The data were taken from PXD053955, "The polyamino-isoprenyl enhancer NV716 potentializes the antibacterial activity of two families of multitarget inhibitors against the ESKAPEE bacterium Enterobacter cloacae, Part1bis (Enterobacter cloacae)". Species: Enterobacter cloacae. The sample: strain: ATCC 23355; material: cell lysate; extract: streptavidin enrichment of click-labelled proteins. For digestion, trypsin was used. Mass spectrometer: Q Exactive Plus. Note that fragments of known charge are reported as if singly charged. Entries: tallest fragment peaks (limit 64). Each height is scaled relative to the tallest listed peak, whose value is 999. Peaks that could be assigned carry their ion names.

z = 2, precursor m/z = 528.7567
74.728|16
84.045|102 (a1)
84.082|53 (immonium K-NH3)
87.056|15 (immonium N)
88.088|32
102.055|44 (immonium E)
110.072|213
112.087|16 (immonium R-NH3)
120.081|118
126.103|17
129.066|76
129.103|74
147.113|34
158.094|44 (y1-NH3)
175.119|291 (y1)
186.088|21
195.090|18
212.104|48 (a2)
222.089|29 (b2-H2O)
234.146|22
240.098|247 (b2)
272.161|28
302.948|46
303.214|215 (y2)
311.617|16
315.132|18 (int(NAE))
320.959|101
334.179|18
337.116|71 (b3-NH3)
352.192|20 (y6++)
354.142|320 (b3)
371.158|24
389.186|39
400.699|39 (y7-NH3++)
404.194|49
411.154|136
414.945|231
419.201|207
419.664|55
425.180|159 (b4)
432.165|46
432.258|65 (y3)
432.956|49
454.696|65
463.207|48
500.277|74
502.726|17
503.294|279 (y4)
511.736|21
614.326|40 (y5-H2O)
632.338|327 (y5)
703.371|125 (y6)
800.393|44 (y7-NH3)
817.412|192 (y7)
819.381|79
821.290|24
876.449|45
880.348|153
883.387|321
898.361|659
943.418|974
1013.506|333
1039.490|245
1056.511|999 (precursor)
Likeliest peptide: [Gln->pyro-Glu]-QQNAEAEKR [99%]
Elemental formula: C42H69N15O17; Theoretical neutral mass: 1055.4996 Da; Explained intensity: 44%; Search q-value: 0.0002; Precursor neutral mass: 1055.499 Da; Residues whose order the peaks leave open: Q1-Q2